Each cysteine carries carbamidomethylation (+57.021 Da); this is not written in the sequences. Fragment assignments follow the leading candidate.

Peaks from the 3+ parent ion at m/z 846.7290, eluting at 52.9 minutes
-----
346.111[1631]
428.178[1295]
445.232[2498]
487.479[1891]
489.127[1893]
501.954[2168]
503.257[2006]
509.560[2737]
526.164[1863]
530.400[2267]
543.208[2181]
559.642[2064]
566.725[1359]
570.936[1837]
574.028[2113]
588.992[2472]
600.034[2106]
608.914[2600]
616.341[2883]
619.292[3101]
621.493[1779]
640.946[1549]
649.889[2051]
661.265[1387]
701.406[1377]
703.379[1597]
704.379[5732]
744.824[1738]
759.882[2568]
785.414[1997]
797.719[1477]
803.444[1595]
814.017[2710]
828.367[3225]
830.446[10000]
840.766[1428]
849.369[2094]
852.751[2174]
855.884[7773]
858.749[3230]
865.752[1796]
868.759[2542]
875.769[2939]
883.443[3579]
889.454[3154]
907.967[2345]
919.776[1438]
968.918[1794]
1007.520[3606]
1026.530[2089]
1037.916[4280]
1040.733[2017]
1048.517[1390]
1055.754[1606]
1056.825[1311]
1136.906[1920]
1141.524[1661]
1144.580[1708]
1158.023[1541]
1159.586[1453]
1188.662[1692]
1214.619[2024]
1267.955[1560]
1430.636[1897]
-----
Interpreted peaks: 445.232 (y8^2); 503.257 (y5); 616.341 (y6); 703.379 (y7); 889.454 (y8)
Top hit: LGFGLNGGIPTDNDYDWSLGGDVR
How sure: low

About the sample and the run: The sample originates from Flavobacterium johnsoniae. Cleavage enzyme: trypsin. Acquisition instrument: timsTOF Pro.